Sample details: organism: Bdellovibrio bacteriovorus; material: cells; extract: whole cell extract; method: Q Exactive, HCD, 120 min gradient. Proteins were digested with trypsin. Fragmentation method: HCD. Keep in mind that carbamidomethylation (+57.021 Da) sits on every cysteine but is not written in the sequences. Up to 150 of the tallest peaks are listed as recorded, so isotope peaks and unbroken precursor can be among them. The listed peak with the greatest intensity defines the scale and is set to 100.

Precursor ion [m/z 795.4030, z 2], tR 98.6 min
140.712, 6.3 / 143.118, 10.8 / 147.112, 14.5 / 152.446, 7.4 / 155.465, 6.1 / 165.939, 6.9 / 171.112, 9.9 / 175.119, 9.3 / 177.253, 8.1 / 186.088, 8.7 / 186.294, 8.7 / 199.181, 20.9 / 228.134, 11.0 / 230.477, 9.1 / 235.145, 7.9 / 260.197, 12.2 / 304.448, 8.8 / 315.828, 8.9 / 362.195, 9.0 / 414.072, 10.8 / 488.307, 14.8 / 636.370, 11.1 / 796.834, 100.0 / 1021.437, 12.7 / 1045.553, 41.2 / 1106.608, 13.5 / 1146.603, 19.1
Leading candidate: VADGTTGGSNELLDLK, probability 0.90
PTMs: none
Precursor mass error: -1.9 ppm
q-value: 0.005
Protein's organism: Bdellovibrio bacteriovorus
Neutral mass: 1588.791 Da
Peak annotations: a2 = 143.118 | y1 = 147.112 | b2 = 171.112 | y2 = 260.197 | y4 = 488.307 | y10 = 1045.553 | y11 = 1146.603